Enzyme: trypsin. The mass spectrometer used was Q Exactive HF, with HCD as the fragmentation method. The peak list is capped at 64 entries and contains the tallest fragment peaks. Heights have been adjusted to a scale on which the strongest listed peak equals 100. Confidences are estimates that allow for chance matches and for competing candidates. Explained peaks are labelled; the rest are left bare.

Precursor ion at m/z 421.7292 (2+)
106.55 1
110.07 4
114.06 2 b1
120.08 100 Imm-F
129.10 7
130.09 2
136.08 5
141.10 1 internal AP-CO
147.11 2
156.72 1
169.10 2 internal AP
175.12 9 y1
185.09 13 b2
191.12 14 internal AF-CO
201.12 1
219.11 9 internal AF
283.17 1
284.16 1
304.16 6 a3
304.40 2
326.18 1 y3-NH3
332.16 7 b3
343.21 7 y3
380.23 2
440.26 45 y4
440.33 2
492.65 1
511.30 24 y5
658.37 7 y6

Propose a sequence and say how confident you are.
[+42.0106]-AAFAPPAR
Match confidence: secure
Could also be: nothing close

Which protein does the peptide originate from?
Adenylosuccinate lyase (PCOR1329_LOCUS85455, A0ABN9YFJ4, Prorocentrum cordatum), residues 2 to 9.

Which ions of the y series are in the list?
y1, y3, y4, y5 and y6.